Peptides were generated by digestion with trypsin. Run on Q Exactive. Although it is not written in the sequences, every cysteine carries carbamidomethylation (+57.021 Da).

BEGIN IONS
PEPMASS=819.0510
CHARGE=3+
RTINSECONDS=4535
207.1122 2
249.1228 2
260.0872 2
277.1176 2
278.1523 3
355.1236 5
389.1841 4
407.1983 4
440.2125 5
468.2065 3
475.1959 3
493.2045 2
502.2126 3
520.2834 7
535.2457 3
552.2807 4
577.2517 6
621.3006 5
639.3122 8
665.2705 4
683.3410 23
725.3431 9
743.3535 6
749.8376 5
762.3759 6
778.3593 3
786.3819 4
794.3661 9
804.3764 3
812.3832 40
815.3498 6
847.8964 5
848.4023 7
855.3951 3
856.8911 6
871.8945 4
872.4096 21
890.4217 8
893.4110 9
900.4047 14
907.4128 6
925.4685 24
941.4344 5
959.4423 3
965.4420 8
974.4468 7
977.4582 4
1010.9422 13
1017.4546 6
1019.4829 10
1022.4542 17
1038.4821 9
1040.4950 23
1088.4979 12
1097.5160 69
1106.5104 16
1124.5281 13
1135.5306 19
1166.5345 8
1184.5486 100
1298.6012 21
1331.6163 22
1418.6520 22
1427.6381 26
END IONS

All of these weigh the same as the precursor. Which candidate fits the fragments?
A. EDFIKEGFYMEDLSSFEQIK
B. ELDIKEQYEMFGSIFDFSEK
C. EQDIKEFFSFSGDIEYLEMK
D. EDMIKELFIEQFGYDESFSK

Chosen: C (EQDIKEFFSFSGDIEYLEMK). A count of matched b and y ions gives 1 for A, 0 for B, 15 for C and 4 for D.

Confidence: 99%
Peak identities: {"internal EF-CO": 249.1228, "internal SGD": 260.0872, "internal EF": 277.1176, "y2+": 278.1523, "b3-H2O+": 355.1236, "y3-H2O+": 389.1841, "y3+": 407.1983, "b4-H2O+": 468.2065, "y4+": 520.2834, "internal KEFF": 552.2807, "y5+": 683.3410, "b6-H2O+": 725.3431, "b6+": 743.3535, "y6-H2O+": 794.3661, "y6+": 812.3832, "y14-H2O++": 847.8964, "y14-H2O++ isotope": 848.4023, "y14++": 856.8911, "b7-H2O+": 872.4096, "b7+": 890.4217, "y7+": 925.4685, "b8-H2O+": 1019.4829, "y8+": 1040.4950, "y9+": 1097.5160, "b9-H2O+": 1106.5104, "b9+": 1124.5281, "y10-H2O+": 1166.5345, "y10+": 1184.5486, "y11+": 1331.6163, "y12+": 1418.6520}